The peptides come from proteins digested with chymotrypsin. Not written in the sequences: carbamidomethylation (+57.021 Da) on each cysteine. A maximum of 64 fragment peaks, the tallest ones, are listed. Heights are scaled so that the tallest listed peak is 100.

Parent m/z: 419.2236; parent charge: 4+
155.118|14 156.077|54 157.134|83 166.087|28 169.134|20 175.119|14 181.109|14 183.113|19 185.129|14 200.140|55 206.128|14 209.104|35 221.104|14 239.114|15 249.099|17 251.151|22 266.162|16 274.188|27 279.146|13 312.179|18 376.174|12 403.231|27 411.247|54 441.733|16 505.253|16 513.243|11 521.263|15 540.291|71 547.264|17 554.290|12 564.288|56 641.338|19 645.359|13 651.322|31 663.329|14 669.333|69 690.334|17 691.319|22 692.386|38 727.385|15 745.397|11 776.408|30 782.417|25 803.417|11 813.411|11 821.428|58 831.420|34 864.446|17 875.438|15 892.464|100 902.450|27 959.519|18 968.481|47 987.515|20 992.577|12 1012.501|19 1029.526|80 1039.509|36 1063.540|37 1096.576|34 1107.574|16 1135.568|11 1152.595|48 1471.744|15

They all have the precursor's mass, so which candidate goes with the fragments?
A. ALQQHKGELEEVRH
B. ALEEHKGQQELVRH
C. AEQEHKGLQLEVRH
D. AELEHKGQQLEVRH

Answer: A
The number of matched b and y ions is 11 for A, 5 for B, 5 for C and 5 for D.

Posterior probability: 99%
Fragment ions: {"156.08": "y1", "157.13": "a2", "185.13": "b2", "206.13": "y3^2+", "312.18": "y2", "411.25": "y3", "540.29": "y4", "651.32": "y5-H2O", "669.33": "y5", "782.42": "y6", "875.44": "b8-NH3", "892.46": "b8", "968.48": "y8", "1096.58": "y9", "1471.74": "y12-H2O"}